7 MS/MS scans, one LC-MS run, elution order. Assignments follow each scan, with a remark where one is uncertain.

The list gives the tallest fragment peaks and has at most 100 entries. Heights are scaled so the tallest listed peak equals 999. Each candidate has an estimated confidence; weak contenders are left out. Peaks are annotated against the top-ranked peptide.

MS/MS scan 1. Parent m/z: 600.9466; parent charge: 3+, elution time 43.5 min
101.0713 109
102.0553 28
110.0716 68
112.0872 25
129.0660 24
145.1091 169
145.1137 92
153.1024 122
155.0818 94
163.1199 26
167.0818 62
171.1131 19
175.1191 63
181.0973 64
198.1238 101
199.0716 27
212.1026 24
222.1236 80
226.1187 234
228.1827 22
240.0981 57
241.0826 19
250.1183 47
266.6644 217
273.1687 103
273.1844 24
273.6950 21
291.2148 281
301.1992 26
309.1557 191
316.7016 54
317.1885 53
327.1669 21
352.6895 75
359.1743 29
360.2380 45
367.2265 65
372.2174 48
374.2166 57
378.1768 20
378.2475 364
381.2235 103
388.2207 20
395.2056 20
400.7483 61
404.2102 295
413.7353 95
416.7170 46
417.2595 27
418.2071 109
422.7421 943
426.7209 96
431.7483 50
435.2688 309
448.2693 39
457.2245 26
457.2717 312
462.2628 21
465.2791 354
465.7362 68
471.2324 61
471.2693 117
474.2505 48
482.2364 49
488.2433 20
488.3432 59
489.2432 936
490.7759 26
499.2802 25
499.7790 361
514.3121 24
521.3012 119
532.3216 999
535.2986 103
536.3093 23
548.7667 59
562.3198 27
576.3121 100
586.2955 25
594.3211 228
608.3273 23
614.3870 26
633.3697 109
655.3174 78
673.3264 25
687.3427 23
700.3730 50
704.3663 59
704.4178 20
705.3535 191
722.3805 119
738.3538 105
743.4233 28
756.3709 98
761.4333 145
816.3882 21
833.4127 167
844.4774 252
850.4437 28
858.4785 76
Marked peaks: 489.24 = b3 | 378.25 = y2 | 465.28 = y3 | 291.21 = y1 | 594.32 = y4 | 705.35 = y5-NH3 | 145.11 = intact tag | 833.41 = y6-NH3 | 722.38 = y5 | 101.07 = imm. Q | 273.17 = b1 | 576.31 = y4-H2O | 756.37 = b6-H3PO4 | 655.32 = b5-H2O | 352.69 = y5-H2O++ | 465.74 = y7-NH3++ | 471.23 = b3-H2O | 704.37 = y5-H2O | 374.22 = b2 | 474.25 = y7++ | 416.72 = y6-H2O++ | 360.24 = y2-H2O | 102.06 = imm. E | 850.44 = y6 | 586.30 = b4 | 673.33 = b5
Top hit: [iTRAQ4plex]-QTDPST[Phospho]PQQESSK[iTRAQ4plex] - 0.90 or [iTRAQ4plex]-QTDPS[Phospho]TPQQESSK[iTRAQ4plex] - 0.05
Chemical formula: C65[13C]6H118N19[15N]2O31P
Protein: Cyclin-dependent kinase 13 (Cdk13, Q69ZA1)
Order not fixed by the main ion series: none

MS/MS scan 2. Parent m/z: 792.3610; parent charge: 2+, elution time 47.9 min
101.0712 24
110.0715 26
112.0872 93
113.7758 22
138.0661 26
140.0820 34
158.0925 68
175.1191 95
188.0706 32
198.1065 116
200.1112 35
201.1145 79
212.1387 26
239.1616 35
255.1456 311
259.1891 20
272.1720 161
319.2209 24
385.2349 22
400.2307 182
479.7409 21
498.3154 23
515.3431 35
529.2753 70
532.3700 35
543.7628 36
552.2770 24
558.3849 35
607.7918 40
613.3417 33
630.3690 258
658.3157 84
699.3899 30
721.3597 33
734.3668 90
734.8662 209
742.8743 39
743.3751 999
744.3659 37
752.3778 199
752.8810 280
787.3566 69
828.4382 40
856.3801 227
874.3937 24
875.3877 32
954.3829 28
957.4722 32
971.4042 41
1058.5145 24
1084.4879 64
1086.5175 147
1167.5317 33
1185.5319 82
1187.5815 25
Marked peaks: 743.38 = parent-H3PO4++ | 255.15 = y2-NH3 | 630.37 = b4 | 856.38 = y7-H3PO4 | 400.23 = y3 | 272.17 = y2 | 1086.52 = b8-H3PO4 | 175.12 = y1 | 112.09 = imm. R-NH3 | 658.32 = y5 | 1185.53 = y10-H3PO4 | 529.28 = y4 | 787.36 = y6 | 158.09 = y1-NH3 | 1084.49 = y9-H3PO4 | 971.40 = y8-H3PO4 | 828.44 = b6-H3PO4 | 607.79 = b9-H3PO4++ | 543.76 = b8-H3PO4++ | 515.34 = b3 | 613.34 = b4-NH3 | 957.47 = b7-H3PO4 | 699.39 = b5-H3PO4 | 101.07 = imm. Q | 498.32 = b3-NH3 | 385.23 = b2-NH3
Top hit: [iTRAQ4plex]-RTLDS[Phospho]EEEQPR - 0.99
Chemical formula: C58[13C]3H103N19[15N]O27P
Protein: HIRA-interacting protein 3 (Hirip3, Q8BLH7)
Order not fixed by the main ion series: R1-L3

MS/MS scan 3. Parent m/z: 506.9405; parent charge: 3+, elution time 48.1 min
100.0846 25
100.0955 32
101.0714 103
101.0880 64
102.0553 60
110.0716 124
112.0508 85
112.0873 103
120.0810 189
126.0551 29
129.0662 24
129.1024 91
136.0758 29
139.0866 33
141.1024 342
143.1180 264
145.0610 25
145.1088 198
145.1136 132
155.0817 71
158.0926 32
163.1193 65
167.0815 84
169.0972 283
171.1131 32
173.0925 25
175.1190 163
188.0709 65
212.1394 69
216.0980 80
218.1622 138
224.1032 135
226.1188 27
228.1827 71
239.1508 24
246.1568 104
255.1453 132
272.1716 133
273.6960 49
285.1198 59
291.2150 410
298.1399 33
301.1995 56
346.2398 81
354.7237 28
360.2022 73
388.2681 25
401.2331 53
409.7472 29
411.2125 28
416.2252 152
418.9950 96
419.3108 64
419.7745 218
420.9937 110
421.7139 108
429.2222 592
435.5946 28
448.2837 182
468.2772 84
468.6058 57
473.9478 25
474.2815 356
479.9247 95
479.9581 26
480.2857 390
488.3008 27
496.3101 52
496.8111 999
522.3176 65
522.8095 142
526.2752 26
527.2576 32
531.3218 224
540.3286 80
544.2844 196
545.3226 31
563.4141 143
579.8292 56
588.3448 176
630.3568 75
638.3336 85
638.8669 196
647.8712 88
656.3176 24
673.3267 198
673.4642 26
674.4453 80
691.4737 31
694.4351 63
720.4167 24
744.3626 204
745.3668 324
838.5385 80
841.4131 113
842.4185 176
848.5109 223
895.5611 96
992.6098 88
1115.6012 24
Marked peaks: 496.81 = y6++ | 429.22 = b3-H3PO4 | 291.22 = y1 | 474.28 = parent-H3PO4+++ | 531.32 = y7-H3PO4++ | 419.77 = y4++ | 145.11 = intact tag | 120.08 = imm. F | 448.28 = y5++ | 588.34 = y8-H3PO4++ | 563.41 = y2 | 218.16 = a1 | 246.16 = b1 | 101.07 = imm. Q | 895.56 = y5 | 992.61 = y6 | 346.24 = y3++ | 838.54 = y4 | 674.45 = y3-NH3 | 360.20 = b2 | 273.70 = y2-NH3++ | 691.47 = y3 | 488.30 = y6-NH3++ | 673.46 = y3-H2O | 526.28 = b4-H3PO4
Top hit: [iTRAQ4plex]-TNS[Phospho]PGFQK[iTRAQ4plex]K[iTRAQ4plex] - 0.99
Chemical formula: C56[13C]9H108N16[15N]3O20P
Protein: RNA-binding protein 26 (Rbm26, Q6NZN0)
Order not fixed by the main ion series: none

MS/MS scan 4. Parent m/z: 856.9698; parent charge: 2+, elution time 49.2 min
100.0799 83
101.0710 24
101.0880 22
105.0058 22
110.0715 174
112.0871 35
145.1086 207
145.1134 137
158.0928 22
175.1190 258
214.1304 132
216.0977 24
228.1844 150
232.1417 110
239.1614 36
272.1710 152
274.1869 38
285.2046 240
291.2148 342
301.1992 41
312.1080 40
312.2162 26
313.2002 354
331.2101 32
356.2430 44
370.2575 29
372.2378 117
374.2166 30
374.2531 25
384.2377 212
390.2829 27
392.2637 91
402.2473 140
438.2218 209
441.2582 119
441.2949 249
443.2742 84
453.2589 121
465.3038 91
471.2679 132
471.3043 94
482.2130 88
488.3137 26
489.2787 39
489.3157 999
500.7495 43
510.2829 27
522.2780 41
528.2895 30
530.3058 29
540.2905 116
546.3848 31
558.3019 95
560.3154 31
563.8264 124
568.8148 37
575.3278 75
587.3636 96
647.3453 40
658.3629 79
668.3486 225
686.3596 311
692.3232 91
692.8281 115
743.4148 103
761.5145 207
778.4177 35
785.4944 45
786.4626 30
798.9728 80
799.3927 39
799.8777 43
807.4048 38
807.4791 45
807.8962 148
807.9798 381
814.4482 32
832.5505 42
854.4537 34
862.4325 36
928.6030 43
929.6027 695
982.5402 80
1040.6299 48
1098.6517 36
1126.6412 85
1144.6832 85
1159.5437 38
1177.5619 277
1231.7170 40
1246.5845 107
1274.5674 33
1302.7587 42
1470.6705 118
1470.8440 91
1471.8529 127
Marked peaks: 489.32 = y3 | 929.60 = y6 | 807.98 = parent-H3PO4++ | 313.20 = b2-H3PO4 | 291.21 = y1 | 686.36 = b6-H3PO4 | 441.29 = internal-PAK[iTRAQ4plex] | 384.24 = b3-H3PO4 | 761.51 = y4 | 145.11 = intact tag | 471.27 = b4-H3PO4 | 563.83 = b9-H3PO4++ | 558.30 = b5-H3PO4 | 471.30 = y3-H2O | 392.26 = y2 | 465.30 = y6++ | 482.21 = b3 | 1126.64 = b9-H3PO4 | 1144.68 = y8 | 1040.63 = y7-NH3 | 832.55 = y5 | 1302.76 = y10 | 1231.72 = y9 | 312.11 = b1 | 274.19 = y1-NH3 | 854.45 = b8-H3PO4 | 370.26 = internal-K[iTRAQ4plex]P | 374.25 = y2-H2O | 216.10 = internal-SQ | 101.07 = imm. Q
Top hit: [iTRAQ4plex]-S[Phospho]VASSQPAK[iTRAQ4plex]PTK[iTRAQ4plex] - 0.99
Chemical formula: C63[13C]9H126N18[15N]3O24P
Protein: Tight junction protein 1 (Tjp1, P39447)
Order not fixed by the main ion series: S5-Q6

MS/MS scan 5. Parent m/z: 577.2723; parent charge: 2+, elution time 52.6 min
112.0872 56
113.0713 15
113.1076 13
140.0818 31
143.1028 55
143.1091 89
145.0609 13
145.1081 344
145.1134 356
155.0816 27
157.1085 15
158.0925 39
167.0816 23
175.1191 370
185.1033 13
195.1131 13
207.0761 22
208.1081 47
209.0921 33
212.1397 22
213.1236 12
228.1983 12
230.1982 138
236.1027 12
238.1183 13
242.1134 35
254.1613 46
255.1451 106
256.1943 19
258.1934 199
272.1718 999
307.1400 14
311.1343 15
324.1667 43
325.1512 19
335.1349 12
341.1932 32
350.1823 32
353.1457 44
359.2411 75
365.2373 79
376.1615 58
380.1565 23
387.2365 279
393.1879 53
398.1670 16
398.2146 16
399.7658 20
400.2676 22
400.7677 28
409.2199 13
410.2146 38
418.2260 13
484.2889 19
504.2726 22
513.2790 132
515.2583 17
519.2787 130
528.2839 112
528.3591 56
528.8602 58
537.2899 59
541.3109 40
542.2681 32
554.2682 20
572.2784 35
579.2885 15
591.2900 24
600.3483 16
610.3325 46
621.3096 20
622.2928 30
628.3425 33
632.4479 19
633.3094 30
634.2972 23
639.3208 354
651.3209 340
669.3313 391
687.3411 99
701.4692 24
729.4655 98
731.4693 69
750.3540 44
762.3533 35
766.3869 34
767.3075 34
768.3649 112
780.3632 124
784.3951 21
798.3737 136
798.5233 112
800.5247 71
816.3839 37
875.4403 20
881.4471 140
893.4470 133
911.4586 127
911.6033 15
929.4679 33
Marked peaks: 272.17 = y2 | 669.33 = y7-H3PO4 | 175.12 = y1 | 145.11 = intact tag | 387.24 = b2 | 258.19 = b1 | 881.45 = b8-H3PO4 | 230.20 = a1 | 798.37 = y8-H3PO4 | 528.28 = parent-H3PO4++ | 255.15 = y2-NH3 | 359.24 = a2 | 112.09 = imm. R-NH3 | 610.33 = b5-H2O | 254.16 = y2-H2O | 541.31 = b4 | 158.09 = y1-NH3 | 242.11 = internal-PGS | 572.28 = y6-H3PO4 | 767.31 = y7 | 628.34 = b5 | 341.19 = y3-H3PO4 | 155.08 = internal-PG | 784.40 = b7-H3PO4 | 484.29 = b3 | 515.26 = y5-H3PO4 | 600.35 = a5 | 157.11 = y1-H2O | 145.06 = internal-GS
Top hit: [iTRAQ4plex]-IEPGSSS[Phospho]PR - 0.98
Chemical formula: C42[13C]3H77N13[15N]O19P
Protein: Ras-specific guanine nucleotide-releasing factor RalGPS1 (Ralgps1, A2AR50)
Order not fixed by the main ion series: S6-S7

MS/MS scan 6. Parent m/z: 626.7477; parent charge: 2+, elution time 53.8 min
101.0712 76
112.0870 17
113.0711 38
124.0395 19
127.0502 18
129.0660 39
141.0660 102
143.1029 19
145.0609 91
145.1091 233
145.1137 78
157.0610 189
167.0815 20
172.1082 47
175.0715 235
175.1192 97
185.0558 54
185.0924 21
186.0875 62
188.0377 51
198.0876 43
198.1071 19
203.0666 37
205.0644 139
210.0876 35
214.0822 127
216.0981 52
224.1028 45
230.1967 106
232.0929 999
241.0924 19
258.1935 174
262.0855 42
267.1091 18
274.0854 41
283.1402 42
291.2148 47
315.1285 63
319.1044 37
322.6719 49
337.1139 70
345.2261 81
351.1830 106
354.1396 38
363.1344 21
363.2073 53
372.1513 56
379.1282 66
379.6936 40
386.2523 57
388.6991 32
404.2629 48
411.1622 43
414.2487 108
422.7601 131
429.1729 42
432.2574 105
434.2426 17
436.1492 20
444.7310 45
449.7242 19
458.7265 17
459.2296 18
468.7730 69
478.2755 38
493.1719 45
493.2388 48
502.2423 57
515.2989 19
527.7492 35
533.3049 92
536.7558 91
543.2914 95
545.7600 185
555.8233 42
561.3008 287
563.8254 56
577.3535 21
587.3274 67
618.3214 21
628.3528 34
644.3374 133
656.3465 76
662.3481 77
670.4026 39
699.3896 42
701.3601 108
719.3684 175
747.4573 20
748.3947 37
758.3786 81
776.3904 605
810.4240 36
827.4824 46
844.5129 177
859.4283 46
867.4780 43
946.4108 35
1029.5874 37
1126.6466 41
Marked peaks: 232.09 = y3-H3PO4 | 776.39 = b7 | 561.30 = b4 | 175.07 = y2-H3PO4 | 145.11 = intact tag | 719.37 = b6 | 258.19 = b1 | 205.06 = internal-GM[Oxidation] | 644.34 = b5-H2O | 414.25 = b3-H2O | 701.36 = b6-H2O | 230.20 = a1 | 432.26 = b3 | 543.29 = b4-H2O | 533.30 = a4 | 345.23 = b2 | 758.38 = b7-H2O | 662.35 = b5 | 379.13 = y4-H3PO4 | 216.10 = internal-TGG | 404.26 = a3 | 859.43 = b8-CH4SO | 493.17 = y6-H3PO4 | 198.09 = internal-TGG-H2O | 262.09 = internal-GGM[Oxidation] | 319.10 = internal-GGM[Oxidation]G | 748.39 = a7 | 363.13 = internal-TGGM[Oxidation] | 436.15 = y5-H3PO4
Top hit: [iTRAQ4plex]-LSSETGGM[Oxidation]GS[Phospho]S - 0.80 or [iTRAQ4plex]-LSSETGGM[Oxidation]GSS[Phospho] - 0.15
Protein: Poly(rC)-binding protein 2 (Pcbp2, Q61990)

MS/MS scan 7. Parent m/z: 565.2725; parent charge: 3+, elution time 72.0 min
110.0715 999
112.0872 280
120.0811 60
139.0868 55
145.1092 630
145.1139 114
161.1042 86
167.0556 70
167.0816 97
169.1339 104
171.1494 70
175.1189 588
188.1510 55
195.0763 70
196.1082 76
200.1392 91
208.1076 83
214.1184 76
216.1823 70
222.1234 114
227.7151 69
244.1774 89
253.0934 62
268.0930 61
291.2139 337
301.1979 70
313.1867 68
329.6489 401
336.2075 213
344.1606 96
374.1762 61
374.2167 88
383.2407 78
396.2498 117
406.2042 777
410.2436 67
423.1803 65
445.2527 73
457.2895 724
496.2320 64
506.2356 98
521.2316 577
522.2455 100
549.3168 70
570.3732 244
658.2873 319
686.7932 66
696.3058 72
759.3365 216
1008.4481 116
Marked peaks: 110.07 = imm. H | 406.20 = y4 | 457.29 = b3 | 145.11 = intact tag | 175.12 = y1 | 521.23 = y5 | 329.65 = y6++ | 658.29 = y6 | 112.09 = imm. R-NH3 | 570.37 = b4 | 759.34 = y7 | 244.18 = b1 | 214.12 = internal-VN | 216.18 = a1 | 253.09 = internal-HD
Top hit: [iTRAQ4plex]-VVNITS[Phospho]PTHDGSSR - 0.85 or [iTRAQ4plex]-VVNIT[Phospho]SPTHDGSSR - 0.15
Chemical formula: C64[13C]3H113N21[15N]O27P
Protein: ETS-related transcription factor Elf-2 (Elf2, Q9JHC9)
Order not fixed by the main ion series: V2-N3, T5-P7, G11-S13

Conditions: The biological source of the sample is Mus musculus. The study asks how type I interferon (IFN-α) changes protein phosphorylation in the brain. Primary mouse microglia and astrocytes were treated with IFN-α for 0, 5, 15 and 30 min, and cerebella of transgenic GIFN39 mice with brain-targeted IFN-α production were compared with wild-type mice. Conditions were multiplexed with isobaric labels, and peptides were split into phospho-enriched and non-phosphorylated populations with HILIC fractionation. The sample: material: primary astrocytes; extract: singly phosphorylated peptides; fraction: 2. Proteolysis: trypsin. Instrument | Q Exactive.